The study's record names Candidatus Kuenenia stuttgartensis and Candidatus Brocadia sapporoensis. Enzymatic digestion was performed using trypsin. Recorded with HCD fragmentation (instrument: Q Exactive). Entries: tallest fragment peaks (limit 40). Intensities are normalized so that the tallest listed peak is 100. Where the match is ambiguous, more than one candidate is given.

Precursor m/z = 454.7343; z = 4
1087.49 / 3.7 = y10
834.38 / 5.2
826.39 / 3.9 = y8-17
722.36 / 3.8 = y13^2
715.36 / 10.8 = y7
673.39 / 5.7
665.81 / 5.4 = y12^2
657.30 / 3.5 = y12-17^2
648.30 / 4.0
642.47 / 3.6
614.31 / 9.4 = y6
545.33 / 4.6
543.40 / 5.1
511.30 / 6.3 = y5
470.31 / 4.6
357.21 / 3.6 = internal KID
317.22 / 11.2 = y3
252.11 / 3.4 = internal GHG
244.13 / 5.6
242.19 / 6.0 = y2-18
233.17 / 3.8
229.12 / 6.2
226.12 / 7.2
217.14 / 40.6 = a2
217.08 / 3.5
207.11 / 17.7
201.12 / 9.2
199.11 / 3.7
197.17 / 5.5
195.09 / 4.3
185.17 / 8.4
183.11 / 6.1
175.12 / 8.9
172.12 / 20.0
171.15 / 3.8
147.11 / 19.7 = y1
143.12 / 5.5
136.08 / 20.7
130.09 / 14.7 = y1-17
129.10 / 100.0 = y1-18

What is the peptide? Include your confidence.
MLKIDKDEQTCGHGLK 99%

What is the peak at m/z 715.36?
The peak at m/z 715.36 is the ion y7, which here means the last 7 residues (TCGHGLK), charge 1+.

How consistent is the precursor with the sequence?
The deviation from the calculated m/z of 454.7327 is +3.4 ppm.

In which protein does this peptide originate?
Rhamnogalacturonan lyase domain-containing protein (kustd1713, Q1PZE4, Kuenenia stuttgartiensis), residues 64 to 79; number of other genes with the same peptide: 1.

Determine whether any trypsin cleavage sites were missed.
Yes: after K3 and K6 (2 in all).